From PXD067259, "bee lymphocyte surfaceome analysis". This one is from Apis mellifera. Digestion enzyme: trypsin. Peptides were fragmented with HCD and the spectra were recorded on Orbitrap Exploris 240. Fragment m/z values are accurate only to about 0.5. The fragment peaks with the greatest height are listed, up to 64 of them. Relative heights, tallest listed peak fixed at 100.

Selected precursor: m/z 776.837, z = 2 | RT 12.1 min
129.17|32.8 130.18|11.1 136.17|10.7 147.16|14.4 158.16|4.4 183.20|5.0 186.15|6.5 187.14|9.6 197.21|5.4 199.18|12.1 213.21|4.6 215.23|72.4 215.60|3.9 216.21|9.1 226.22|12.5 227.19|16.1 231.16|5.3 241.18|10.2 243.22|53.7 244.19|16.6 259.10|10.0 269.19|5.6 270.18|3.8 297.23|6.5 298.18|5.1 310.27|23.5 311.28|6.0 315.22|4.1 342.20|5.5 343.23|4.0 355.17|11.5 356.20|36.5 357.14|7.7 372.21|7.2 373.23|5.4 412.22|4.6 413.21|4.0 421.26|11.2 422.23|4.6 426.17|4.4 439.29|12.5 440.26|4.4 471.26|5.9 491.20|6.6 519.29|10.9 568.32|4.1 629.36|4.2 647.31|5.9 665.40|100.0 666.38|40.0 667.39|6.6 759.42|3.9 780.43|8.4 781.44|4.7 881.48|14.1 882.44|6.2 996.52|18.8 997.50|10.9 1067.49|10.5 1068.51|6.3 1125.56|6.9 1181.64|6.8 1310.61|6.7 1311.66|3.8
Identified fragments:
  147.16 y1
  310.27 y2
  439.29 y3
  568.32 y4
  665.40 y5
  780.43 y6
  881.48 y7
  996.52 y8
  1067.49 y9
  1181.64 y10
  1310.61 y11
  243.22 b2
  372.21 b3
  129.17 y1-H2O
  421.26 y3-H2O
  226.22 b2-NH3
  215.23 a2
  136.17 Y immonium
  440.26 y3 iso1
  666.38 y5 iso1
  781.44 y6 iso1
  882.44 y7 iso1
  997.50 y8 iso1
  1068.51 y9 iso1
  1311.66 y11 iso1
What it could be:
1. LEENADTDPEEYK	confident, 99%
Mods: none | Theoretical neutral mass: 1551.6577 Da | Intensity explained: 62% | Bond coverage: 11 of 12 | From protein: Endoplasmic reticulum chaperone BIP (Hsc70-3, A0A7M6URI6) | Organism: Apis mellifera | Cleavage: one end was not made by the enzyme | Residues the ladder does not order: L1-E2